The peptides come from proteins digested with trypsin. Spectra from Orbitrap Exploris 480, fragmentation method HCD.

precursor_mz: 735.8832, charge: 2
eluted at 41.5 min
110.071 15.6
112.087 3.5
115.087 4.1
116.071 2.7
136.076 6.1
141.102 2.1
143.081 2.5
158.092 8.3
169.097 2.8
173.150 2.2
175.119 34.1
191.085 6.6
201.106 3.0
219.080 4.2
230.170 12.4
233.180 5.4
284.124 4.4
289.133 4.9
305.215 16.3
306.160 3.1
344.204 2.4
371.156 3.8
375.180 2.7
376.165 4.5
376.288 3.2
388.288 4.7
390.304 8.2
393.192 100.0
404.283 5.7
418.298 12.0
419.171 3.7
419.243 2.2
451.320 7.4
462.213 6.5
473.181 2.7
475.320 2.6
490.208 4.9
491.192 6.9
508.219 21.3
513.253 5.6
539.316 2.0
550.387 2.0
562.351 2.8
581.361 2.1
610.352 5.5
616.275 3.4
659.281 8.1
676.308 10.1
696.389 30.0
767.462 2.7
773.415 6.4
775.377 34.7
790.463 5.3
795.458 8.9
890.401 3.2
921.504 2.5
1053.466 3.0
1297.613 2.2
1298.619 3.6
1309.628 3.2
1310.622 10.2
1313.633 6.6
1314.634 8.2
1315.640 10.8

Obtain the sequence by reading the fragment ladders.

The precursor, m/z 735.8832 with charge state 2+, has neutral mass 1469.752 Da.

y-ion series, C-terminus onward, starting at 19.018 (water plus a proton):
y1 175.119: +156.101 = R
y2 306.160: +131.041 = M
y3 393.192: +87.032 = S
y4 508.219: +115.027 = maybe D
y6 676.308: +168.089 = tentatively A + P, order unknown
y7 775.377: +99.069 = V
y8 890.401: +115.024 = D
y9 1053.466: +163.065 = Y
Subtract the last y ion from the whole peptide (MH+): 417.29 = L/I with the terminal +304.21

b ions in order from the N-terminus, measured from a proton (1.007):
b1 418.298: +417.291 = L/I with the terminal +304.21
b2 581.361: +163.063 = Y
b3 696.389: +115.028 = D
b4 795.458: +99.069 = V

Sequence with mass gaps: (+304.21)-LYDV<gap 168.089><gap 115.027>SMR. Leu and Ile weigh the same, so both are written L.

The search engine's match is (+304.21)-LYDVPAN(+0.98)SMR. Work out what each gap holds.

Gap 168.089 -> PA (168.090)
Gap 115.027 -> N(+0.98) (115.027)
Calculated mass 1469.751 Da; observed 1469.752 Da.

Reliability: 99%
Peak identities:
393.19: y3
775.38: y7
175.12: y1
696.39: b3
508.22: y4
305.22: cleaved tag
418.30: b1
676.31: y6
795.46: b4
158.09: y1-NH3
390.30: a1
659.28: y6-NH3
491.19: y4-NH3
191.09: internal-SM-CO
136.08: immonium Y
490.21: y4-H2O
289.13: y2-NH3
376.17: y3-NH3
284.12: internal-PAN(+0.98)
219.08: internal-SM
371.16: internal-PAN(+0.98)S
112.09: immonium R-NH3
890.40: y8
306.16: y2
1053.47: y9
169.10: internal-PA
375.18: y3-H2O
767.46: a4
581.36: b2
141.10: internal-PA-CO